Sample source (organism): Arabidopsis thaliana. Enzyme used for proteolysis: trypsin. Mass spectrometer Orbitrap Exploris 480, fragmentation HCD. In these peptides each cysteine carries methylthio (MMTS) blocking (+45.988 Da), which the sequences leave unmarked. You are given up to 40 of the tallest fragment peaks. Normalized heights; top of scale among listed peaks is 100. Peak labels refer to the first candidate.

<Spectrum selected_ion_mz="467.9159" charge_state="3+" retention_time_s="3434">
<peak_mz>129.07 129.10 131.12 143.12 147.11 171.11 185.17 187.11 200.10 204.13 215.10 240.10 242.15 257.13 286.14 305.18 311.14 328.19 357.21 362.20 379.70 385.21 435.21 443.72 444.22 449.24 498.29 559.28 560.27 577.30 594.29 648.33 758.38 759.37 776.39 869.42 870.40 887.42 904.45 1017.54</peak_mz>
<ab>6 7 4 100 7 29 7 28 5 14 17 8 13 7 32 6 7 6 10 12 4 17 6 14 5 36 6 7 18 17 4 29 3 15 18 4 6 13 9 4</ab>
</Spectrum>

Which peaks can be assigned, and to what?
mz,ion
147.11,y1
204.13,y2
305.18,y3
362.20,y4
449.24,y5
577.30,y6
648.33,y7
776.39,y8
904.45,y9
1017.54,y10
171.11,b2
286.14,b3
385.21,b4
498.29,b5
129.10,y1-H2O
187.11,y2-NH3
559.28,y6-H2O
560.27,y6-NH3
758.38,y8-H2O
759.37,y8-NH3
379.70,y8-H2O 2+
887.42,y9-NH3
443.72,y9-H2O 2+
444.22,y9-NH3 2+
143.12,a2
357.21,a4
200.10,internal QA
215.10,internal DV
242.15,internal IQ
257.13,internal QQ
328.19,internal LDV

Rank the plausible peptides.
1) GLDVIQQAQSGTGK - high